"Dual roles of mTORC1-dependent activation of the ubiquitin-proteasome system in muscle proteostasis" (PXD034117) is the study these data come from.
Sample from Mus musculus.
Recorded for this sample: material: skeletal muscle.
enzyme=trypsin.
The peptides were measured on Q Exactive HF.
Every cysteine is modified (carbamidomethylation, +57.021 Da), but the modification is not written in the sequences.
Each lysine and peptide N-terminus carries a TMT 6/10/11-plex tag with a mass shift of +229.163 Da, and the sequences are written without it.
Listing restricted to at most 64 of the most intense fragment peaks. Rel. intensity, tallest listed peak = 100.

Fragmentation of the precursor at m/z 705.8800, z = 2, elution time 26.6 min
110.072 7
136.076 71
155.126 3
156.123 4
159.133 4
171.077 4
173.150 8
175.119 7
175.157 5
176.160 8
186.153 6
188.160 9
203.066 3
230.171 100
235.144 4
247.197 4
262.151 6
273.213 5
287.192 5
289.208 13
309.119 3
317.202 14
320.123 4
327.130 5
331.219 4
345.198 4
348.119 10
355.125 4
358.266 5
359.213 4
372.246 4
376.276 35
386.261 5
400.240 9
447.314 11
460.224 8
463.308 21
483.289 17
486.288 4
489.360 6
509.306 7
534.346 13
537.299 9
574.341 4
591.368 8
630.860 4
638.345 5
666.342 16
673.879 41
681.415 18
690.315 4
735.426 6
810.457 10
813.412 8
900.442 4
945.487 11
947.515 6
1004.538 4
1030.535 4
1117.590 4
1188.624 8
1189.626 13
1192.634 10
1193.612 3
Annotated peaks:
ion	m/z
y1+ +K	376.276
y2+ +A	447.314
y3+ +S	534.346
y4+ +F	681.415
y5+ +E	810.457
y6+ +H	947.515
b1+ +S	317.202
y1-H2O+	358.266
b2-CH4SO+	400.240
b3-CH4SO+	537.299
b4-CH4SO+	666.342
b5-CH4SO+	813.412
b6-CH4SO+	900.442
a1+	289.208
p-CH4SO++	673.879
immonium H	110.072
intact tag	230.171
Rank 1: SM[Oxidation]HEFSAK (very strong)
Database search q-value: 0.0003
Observed mass: 1409.745 Da
Order not shown by the fragments: none